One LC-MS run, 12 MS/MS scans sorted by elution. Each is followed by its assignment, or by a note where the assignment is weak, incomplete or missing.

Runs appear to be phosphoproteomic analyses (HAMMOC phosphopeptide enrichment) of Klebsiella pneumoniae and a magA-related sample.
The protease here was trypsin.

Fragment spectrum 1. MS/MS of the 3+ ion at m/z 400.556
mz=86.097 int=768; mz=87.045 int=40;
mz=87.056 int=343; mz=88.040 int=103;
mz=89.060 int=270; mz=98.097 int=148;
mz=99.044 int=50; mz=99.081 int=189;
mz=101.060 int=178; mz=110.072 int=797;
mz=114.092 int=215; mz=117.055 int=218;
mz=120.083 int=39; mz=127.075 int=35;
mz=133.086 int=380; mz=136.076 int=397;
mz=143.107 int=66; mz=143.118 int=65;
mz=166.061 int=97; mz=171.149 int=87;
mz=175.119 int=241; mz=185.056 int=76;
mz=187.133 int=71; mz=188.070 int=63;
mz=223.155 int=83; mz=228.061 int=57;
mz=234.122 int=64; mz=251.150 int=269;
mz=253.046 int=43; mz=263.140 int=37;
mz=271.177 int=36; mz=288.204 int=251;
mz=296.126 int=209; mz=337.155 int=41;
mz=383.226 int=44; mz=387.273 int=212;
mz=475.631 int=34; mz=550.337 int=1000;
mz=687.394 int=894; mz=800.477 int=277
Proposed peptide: NDGILHYVIR [99%]
Molecular formula: C54H86N16O15
Calculated mass: 1198.6459 Da
Cleavages seen: 6 of 9
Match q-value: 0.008
Fragment ions:
Imm-L/I: 86.10
a1: 87.06
Imm-D: 88.04
Imm-H: 110.07
Imm-Y: 136.08
y1: 175.12
int LH-CO: 223.16
int LH: 251.15
int YV: 263.14
y2-NH3: 271.18
y2: 288.20
y3: 387.27
y4: 550.34
y5: 687.39
y6: 800.48

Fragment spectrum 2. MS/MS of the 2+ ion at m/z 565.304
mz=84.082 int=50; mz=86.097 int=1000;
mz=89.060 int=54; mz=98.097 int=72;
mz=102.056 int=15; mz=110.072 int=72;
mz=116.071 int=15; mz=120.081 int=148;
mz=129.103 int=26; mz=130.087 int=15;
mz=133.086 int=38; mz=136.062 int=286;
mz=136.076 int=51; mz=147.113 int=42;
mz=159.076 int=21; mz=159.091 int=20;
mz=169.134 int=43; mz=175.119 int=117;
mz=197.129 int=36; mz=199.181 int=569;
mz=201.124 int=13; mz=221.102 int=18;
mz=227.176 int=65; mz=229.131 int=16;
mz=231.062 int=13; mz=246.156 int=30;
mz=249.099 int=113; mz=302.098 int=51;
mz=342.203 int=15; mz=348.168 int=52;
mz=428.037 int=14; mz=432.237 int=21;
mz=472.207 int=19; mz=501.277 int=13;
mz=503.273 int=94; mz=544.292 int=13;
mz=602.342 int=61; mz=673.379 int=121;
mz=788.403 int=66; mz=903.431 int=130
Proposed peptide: LIDDAVAWAR [99%]
Molecular formula: C51H80N14O15
Calculated mass: 1128.5928 Da
Cleavages seen: 8 of 9
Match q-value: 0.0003
Fragment ions:
Imm-L/I: 86.10
Imm-W: 159.09
y1: 175.12
a2: 199.18
b2: 227.18
y2-NH3: 229.13
int DD: 231.06
y2: 246.16
int DDA: 302.10
b3: 342.20
y3: 432.24
y4: 503.27
y5: 602.34
y6: 673.38
y7: 788.40
y8: 903.43

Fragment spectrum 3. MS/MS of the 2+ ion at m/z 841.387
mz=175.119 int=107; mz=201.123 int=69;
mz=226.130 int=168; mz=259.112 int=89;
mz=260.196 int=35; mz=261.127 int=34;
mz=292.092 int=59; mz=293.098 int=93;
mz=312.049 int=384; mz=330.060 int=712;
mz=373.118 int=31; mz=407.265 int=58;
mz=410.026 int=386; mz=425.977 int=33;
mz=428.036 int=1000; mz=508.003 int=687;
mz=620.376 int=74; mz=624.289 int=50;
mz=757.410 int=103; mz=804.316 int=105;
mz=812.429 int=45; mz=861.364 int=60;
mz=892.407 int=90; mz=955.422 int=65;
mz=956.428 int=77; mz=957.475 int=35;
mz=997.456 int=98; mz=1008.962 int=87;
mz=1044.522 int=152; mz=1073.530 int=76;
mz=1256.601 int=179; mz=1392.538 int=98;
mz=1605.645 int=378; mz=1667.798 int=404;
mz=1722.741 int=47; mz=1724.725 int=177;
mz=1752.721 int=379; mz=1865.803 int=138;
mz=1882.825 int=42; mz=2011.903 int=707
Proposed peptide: FGQHADVEASDGGVHR [60%] or MAGESGLQSRSTAC[Carbamidomethyl]AR [10%]
More than one sequence is compatible with the scan.
Fragment ions, assuming the first:
y1: 175.12
b9: 955.42
b9+i: 956.43

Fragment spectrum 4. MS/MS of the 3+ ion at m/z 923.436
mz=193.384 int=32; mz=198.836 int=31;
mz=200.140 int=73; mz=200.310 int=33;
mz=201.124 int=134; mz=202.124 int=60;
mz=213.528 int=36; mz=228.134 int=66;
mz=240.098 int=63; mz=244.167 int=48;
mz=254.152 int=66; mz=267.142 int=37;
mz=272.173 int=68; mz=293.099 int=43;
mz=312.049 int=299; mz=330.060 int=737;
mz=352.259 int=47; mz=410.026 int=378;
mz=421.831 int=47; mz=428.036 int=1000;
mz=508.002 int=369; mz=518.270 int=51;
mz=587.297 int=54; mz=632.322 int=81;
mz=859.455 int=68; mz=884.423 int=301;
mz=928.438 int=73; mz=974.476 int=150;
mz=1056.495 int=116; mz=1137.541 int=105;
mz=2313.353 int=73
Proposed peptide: TAPSGHYTLQLSSSSNYDNLNNWAK [90%]
Molecular formula: C120H178N34O42
Calculated mass: 2767.2838 Da
Cleavages seen: 7 of 24
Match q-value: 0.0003
Fragment ions:
y2-H2O: 200.14
y2-NH3: 201.12
y4: 518.27
y5: 632.32
y7: 859.46
b9: 928.44
y8: 974.48
b10: 1056.50
y9: 1137.54

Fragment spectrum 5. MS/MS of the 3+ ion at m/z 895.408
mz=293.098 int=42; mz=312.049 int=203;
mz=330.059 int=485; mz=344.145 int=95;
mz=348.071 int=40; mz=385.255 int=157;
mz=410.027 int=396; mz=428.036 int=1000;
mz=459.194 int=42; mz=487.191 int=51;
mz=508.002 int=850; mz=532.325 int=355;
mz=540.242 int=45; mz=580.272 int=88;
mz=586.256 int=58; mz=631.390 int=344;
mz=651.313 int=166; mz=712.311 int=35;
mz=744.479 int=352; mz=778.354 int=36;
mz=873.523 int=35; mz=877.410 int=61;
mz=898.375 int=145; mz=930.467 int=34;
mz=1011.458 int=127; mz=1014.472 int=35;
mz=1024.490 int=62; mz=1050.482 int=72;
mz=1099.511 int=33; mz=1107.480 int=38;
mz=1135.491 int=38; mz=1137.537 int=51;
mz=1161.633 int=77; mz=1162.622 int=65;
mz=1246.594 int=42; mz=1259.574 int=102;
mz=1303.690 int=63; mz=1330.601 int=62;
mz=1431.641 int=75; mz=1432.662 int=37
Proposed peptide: DAGGWVALGSDSHTAFTLGEFTEC[Carbamidomethyl]R [90%]
Molecular formula: C116H170N32O40S
Calculated mass: 2683.1973 Da
Cleavages seen: 9 of 24
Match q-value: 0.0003
Fragment ions:
b5: 487.19
b6: 586.26
y5: 712.31
y7: 898.38
y8: 1011.46
y18^2: 1014.47
y20^2: 1099.51
y10: 1259.57
y11: 1330.60
y12: 1431.64

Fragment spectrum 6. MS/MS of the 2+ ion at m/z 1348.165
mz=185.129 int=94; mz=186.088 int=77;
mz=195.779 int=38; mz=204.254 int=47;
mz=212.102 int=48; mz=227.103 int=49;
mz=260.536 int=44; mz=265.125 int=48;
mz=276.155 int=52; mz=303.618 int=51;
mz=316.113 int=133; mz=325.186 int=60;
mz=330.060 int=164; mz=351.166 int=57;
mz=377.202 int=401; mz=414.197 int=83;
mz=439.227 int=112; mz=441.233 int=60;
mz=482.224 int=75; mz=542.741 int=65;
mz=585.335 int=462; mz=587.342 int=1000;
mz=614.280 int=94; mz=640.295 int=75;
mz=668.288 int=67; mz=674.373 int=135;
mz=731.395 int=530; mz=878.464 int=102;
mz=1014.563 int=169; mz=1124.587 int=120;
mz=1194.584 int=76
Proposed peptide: LAAEDANLSAGGVANAFSSAFGSPITEK [90%]
Molecular formula: C117H183N31O42
Calculated mass: 2694.3137 Da
Cleavages seen: 7 of 27
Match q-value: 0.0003
Fragment ions:
b2: 185.13
int AN: 186.09
y2: 276.16
int AED: 316.11
y3: 377.20
int DANL: 414.20
int PITE: 441.23
b5-H2O: 482.22
y5: 587.34
b7-NH3: 668.29
y6: 674.37
y7: 731.40
y8: 878.46

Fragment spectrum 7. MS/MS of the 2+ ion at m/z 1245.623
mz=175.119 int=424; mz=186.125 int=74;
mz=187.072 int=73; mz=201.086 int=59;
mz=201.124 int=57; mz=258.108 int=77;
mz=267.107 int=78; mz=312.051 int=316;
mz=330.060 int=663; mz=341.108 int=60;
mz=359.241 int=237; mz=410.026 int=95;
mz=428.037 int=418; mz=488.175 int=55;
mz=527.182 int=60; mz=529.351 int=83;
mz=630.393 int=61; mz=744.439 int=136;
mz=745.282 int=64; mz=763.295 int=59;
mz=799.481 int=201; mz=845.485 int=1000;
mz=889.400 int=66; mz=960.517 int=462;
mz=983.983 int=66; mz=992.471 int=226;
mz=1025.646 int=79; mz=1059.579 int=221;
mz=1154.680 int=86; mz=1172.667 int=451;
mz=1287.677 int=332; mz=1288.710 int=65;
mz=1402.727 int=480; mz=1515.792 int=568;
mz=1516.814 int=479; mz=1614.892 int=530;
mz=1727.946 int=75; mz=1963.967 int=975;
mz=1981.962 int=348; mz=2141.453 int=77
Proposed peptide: AEGDGEGFIVIDDLVDTGGTAVAIR [99%]
Molecular formula: C107H172N28O40
Calculated mass: 2489.2286 Da
Cleavages seen: 16 of 24
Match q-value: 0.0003
Fragment ions:
y1: 175.12
int EG: 187.07
b2: 201.09
b3: 258.11
y3: 359.24
y5: 529.35
y6: 630.39
y8: 744.44
b8-H2O: 745.28
b8: 763.30
y9: 845.49
y10: 960.52
y11: 1059.58
y12: 1172.67
y13: 1287.68
y14: 1402.73
y15: 1515.79
y16: 1614.89
y17: 1727.95

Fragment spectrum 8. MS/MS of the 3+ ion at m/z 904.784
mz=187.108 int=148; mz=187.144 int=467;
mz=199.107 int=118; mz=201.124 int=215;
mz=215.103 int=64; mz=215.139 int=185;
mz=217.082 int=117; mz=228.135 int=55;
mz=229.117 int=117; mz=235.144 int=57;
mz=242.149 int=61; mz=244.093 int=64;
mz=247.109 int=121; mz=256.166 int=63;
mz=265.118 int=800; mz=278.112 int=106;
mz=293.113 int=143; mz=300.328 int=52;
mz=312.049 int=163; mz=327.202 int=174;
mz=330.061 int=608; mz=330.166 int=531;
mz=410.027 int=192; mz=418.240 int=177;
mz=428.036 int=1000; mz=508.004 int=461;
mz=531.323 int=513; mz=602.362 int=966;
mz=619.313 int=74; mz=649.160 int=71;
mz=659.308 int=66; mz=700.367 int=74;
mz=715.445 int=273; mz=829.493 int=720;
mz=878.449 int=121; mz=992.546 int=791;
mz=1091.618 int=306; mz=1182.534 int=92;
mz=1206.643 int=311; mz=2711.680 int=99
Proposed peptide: EYFC[Carbamidomethyl]GLLHNC[Carbamidomethyl]VLDVYNLALATAR [90%]
Molecular formula: C121H186N32O35S2
Calculated mass: 2711.3200 Da
Cleavages seen: 9 of 22
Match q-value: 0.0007
Fragment ions:
int DV-CO: 187.11
int LD-CO: 201.12
int DV: 215.10
int NL: 228.14
int LD: 229.12
int ALA: 256.17
a2: 265.12
int YN: 278.11
b2: 293.11
y4: 418.24
y5: 531.32
y6: 602.36
y7: 715.45
y8: 829.49
y9: 992.55
y10: 1091.62
y11: 1206.64

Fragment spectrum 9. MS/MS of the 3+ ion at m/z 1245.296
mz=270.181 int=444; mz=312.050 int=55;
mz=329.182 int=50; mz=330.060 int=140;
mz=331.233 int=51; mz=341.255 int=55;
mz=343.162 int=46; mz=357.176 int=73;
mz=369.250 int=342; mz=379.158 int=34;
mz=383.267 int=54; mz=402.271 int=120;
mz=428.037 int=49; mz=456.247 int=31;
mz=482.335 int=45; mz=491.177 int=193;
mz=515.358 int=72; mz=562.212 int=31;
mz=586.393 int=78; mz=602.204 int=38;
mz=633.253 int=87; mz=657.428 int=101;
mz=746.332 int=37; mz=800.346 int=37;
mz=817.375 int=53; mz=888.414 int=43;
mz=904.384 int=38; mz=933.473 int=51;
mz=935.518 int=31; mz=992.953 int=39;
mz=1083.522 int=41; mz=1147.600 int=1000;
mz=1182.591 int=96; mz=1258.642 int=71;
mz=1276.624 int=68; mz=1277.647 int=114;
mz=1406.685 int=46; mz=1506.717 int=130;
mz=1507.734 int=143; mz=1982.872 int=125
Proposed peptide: AVVVIDENDQVVYSQLVNEITEEPDYDAALAALK [90%]
Molecular formula: C165H261N39O59
Calculated mass: 3732.8622 Da
Cleavages seen: 14 of 33
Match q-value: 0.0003
Fragment ions:
b3: 270.18
int SQL: 329.18
y3: 331.23
a4: 341.26
int DQV: 343.16
int NEI: 357.18
b4: 369.25
int YSQ: 379.16
y4: 402.27
int LVNE: 456.25
b5: 482.34
int PDYD: 491.18
y5: 515.36
int PDYDA: 562.21
y6: 586.39
int PDYDAA: 633.25
y7: 657.43
y9: 935.52
b10: 1083.52
y11: 1147.60
b11: 1182.59
y12-H2O: 1258.64
y12: 1276.62
y14: 1506.72

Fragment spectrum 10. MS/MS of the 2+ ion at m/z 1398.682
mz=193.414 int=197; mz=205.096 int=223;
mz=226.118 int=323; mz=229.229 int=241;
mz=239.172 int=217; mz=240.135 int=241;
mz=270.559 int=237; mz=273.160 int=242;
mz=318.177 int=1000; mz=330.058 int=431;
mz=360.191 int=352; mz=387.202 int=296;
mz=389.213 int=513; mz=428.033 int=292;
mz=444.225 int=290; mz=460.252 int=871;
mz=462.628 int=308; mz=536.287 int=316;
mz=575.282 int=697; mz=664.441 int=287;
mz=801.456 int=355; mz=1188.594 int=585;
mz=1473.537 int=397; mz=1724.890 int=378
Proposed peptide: GLFGSIFGGNDSIDLDAGC[Carbamidomethyl]VLLDAAGNK [60%]
Fragment ions:
int FG: 205.10
b3: 318.18
y4: 389.21
b5-H2O: 444.23
y5: 460.25
y6: 575.28
y8: 801.46
y12: 1188.59

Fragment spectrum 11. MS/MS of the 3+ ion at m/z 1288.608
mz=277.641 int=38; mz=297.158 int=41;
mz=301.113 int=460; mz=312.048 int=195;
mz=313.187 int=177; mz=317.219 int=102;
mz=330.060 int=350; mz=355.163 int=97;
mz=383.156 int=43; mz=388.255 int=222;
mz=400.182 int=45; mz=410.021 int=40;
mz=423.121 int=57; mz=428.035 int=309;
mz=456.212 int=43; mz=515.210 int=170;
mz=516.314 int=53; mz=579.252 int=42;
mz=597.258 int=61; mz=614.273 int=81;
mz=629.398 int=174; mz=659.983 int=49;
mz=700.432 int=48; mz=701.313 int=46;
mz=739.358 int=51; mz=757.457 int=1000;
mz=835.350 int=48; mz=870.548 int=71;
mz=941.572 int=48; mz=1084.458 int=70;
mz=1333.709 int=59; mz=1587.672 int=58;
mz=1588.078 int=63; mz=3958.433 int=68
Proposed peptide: NDAVDVVSNWMTSGEDIQAIASNNDEM[Oxidation]AIGALQALGK [55%] or NDAVDVVSNWM[Oxidation]TSGEDIQAIASNNDEMAIGALQALGK [35%]
The fragments leave the site open.
Fragment ions, assuming the first:
b3: 301.11
int IQA: 313.19
y3: 317.22
b4-NH3: 383.16
y4: 388.26
b4: 400.18
b5: 515.21
y5: 516.31
b6-NH3: 597.26
b6: 614.27
y6: 629.40
y7: 700.43
y8: 757.46
y9: 870.55
y10: 941.57
b15-H2O: 1587.67

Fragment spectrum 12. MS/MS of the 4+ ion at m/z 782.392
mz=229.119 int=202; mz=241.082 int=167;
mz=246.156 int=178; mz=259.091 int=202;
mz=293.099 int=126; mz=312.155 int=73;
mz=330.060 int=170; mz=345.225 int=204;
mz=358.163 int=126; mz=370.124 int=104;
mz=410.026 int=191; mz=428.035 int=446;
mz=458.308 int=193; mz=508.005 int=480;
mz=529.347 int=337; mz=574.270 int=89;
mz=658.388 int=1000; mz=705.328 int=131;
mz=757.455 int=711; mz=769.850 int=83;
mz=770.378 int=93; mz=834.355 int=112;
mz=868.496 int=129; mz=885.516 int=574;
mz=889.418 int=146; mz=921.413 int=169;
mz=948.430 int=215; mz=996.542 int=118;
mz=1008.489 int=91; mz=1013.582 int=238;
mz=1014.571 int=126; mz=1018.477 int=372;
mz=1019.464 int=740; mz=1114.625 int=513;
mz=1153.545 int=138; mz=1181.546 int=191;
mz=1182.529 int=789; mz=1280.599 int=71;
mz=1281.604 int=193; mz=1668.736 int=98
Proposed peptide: QPDIHTLC[Carbamidomethyl]AYVEEEVDLTQQVEALVAR [90%]
Molecular formula: C135H216N36O47S
Calculated mass: 3125.5339 Da
Cleavages seen: 9 of 26
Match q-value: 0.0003
Fragment ions:
int DI: 229.12
int EE-H2O: 241.08
y2: 246.16
int EE: 259.09
y3: 345.23
int VEE: 358.16
y4: 458.31
y5: 529.35
b5-NH3: 574.27
y6: 658.39
b12-H2O^2: 705.33
y7: 757.46
b13-H2O^2: 769.85
y8-NH3: 868.50
y8: 885.52
b8-NH3: 948.43
y9-NH3: 996.54
y9: 1013.58
b9-H2O: 1018.48
b9-NH3: 1019.46
y10: 1114.63
b10-H2O: 1181.55
b10-NH3: 1182.53
b11-H2O: 1280.60
b11-NH3: 1281.60
b14-NH3: 1668.74